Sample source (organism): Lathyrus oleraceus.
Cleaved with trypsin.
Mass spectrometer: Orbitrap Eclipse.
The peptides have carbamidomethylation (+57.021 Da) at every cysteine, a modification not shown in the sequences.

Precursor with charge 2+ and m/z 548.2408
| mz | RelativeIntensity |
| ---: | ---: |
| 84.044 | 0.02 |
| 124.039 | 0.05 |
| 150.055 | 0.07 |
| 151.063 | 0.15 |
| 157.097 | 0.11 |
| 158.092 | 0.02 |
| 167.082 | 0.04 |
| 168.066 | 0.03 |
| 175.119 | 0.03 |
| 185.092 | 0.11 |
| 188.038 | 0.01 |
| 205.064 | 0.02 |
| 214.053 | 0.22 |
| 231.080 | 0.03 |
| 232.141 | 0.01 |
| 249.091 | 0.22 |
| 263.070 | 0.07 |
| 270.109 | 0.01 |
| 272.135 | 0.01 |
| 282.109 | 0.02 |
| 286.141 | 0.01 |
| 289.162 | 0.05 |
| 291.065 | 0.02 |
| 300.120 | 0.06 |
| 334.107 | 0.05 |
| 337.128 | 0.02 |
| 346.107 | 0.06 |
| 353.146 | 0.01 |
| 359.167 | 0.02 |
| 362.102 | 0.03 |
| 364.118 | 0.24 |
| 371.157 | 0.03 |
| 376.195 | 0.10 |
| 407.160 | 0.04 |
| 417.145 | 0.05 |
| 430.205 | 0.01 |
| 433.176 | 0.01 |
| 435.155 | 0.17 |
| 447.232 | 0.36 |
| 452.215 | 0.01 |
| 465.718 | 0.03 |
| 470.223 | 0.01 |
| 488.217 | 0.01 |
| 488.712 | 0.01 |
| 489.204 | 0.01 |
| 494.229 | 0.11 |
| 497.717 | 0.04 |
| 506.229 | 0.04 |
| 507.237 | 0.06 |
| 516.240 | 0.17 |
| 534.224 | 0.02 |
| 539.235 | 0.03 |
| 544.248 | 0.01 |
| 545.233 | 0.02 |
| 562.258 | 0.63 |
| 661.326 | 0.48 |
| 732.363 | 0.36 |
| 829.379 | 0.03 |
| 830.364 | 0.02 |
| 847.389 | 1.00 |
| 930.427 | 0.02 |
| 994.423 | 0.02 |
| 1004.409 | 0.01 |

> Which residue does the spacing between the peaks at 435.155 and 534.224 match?
A residue mass of 99.068, that of valine (V), matches the observed gap of 99.069.

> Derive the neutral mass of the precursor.
1094.467 Da; that is (m/z − 1.00728) times 2.

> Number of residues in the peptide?
Length: 11 residues.

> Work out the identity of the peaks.
| m/z | ion |
|---|---|
| 175.119 | y1 +R |
| 232.141 | y2 +G |
| 289.162 | y3 +G |
| 376.195 | y4 +S |
| 447.232 | y5 +A |
| 562.258 | y6 +D |
| 661.326 | y7 +V |
| 732.363 | y8 +A |
| 847.389 | y9 +D |
| 994.423 | y10 +M[Oxidation] |
| 497.717 | y10(2+) |
| 249.091 | b2 +TM[Oxidation] |
| 364.118 | b3 +D |
| 435.155 | b4 +A |
| 534.224 | b5 +V |
| 158.092 | y1-NH3 |
| 272.135 | y3-NH3 |
| 359.167 | y4-NH3 |
| 430.205 | y5-NH3 |
| 544.248 | y6-H2O |
| 545.233 | y6-NH3 |
| 829.379 | y9-H2O |
| 830.364 | y9-NH3 |
| 930.427 | y10-CH4SO |
| 465.718 | y10-CH4SO(2+) |
| 488.712 | y10-H2O(2+) |
| 489.204 | y10-NH3(2+) |
| 185.092 | b2-CH4SO |
| 231.080 | b2-H2O |
| 300.120 | b3-CH4SO |
| 346.107 | b3-H2O |
| 371.157 | b4-CH4SO |
| 417.145 | b4-H2O |
| 470.223 | b5-CH4SO |
| 407.160 | a4 |
| 506.229 | a5 |
| 516.240 | precursor-CH4SO(2+) |
| 539.235 | precursor-H2O(2+) |
| 263.070 | M[Oxidation]D internal |
| 286.141 | DAV internal |
| 334.107 | M[Oxidation]DA internal |
| 433.176 | M[Oxidation]DAV internal |

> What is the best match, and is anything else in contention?
TM[Oxidation]DAVDASGGR
How sure: 0.99
Alternative assignments: n/a

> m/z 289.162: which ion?
m/z 289.162 is assigned as y3, that is, the last 3 residues (GGR), charge 1+.

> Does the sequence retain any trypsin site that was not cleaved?
Zero missed sites.

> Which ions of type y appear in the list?
y1, y2, y3, y4, y5, y6, y7, y8, y9 and y10.

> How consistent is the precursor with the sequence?
The calculated m/z is 548.2404, so the error is +0.7 ppm.